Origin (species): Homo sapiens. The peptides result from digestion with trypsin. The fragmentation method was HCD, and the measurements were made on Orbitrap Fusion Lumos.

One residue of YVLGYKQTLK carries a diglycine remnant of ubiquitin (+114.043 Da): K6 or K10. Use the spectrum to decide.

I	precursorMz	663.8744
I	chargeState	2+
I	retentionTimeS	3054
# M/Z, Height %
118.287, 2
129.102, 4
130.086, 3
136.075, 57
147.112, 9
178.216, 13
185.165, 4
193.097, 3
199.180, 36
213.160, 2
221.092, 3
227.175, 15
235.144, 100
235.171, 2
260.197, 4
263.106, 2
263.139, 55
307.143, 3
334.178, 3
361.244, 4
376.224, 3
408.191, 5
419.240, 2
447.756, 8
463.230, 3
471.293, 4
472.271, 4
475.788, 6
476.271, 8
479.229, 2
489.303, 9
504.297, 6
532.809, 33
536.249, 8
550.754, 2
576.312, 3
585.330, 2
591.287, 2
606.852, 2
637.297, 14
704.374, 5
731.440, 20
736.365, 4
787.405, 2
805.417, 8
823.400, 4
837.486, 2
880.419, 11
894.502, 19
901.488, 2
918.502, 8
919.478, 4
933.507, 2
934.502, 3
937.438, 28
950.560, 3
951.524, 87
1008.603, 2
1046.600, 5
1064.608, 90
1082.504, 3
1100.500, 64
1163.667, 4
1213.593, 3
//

With the modification on K6 there is a fit to y1 at 147.112, y3 at 361.244 and y4 at 489.303; with it on K10 there is not. The site turns out to be K6: YVLGYK(+114.04)QTLK.

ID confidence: confident
Ion assignments:
129.102,y1-H2O
130.086,y1-NH3
136.075,immonium Y
147.112,y1
185.165,internal VL-CO
193.097,internal GY-CO
213.160,internal VL
221.092,internal GY
235.144,a2
260.197,y2
263.139,b2
334.178,internal LGY
361.244,y3
376.224,b3
447.756,y6(2+)
463.230,internal GYK(+114.04)
471.293,y4-H2O
472.271,y4-NH3
476.271,y7(2+)
489.303,y4
532.809,y8(2+)
576.312,internal LGYK(+114.04)
591.287,internal GYK(+114.04)Q
731.440,y5
894.502,y6
933.507,y7-H2O
934.502,y7-NH3
951.524,y7
1046.600,y8-H2O
1064.608,y8
1163.667,y9
Another precursor seems to contribute: IIYGGSVTGATC(+57.02)K, 2+, precursor 663.84. Ions: b2 227.175, y2 307.143, y3 408.191, y4 479.229, y5 536.249, y6 637.297, y7 736.365, y8 823.400, y9 880.419, y10 937.438, y11 1100.500, y12 1213.593